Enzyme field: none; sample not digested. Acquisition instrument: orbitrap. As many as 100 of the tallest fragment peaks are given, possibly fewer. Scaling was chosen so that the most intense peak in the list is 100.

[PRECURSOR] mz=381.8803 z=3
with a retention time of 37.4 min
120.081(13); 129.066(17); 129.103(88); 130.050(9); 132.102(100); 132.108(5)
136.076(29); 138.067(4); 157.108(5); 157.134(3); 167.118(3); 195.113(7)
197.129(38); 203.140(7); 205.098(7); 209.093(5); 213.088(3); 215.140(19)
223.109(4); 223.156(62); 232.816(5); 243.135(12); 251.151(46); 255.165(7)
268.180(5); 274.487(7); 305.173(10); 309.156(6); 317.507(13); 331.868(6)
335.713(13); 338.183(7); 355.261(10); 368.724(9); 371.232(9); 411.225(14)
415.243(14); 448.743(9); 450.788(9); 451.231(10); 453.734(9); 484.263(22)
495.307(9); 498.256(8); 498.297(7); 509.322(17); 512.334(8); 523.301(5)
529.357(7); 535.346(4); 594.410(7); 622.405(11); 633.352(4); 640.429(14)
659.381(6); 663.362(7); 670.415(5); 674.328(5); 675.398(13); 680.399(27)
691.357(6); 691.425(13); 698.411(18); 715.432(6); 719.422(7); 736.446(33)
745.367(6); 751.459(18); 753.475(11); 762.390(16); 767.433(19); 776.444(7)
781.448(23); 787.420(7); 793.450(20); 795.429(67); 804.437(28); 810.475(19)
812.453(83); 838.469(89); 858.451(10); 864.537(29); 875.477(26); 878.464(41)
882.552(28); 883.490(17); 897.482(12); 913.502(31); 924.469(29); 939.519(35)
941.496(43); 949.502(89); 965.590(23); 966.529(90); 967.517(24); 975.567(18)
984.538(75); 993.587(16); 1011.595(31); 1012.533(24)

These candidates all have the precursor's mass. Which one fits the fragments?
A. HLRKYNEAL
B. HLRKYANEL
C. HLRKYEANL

Chosen: A (HLRKYNEAL).

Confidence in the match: 99%
Peaks accounted for: y_1 at 132.102, imm(Y) at 136.076, y_2 at 203.140, a_2 at 223.156, b_2 at 251.151, b_4++ at 268.180, b_8-NH3++ at 498.256, b_4 at 535.346, a_5 at 670.415, b_5-H2O at 680.399, b_5 at 698.411, b_6-NH3 at 795.429, b_6 at 812.453, y_7-H2O at 875.477, a_7 at 913.502, b_7-NH3 at 924.469, b_7 at 941.496, a_8 at 984.538, b_8 at 1012.533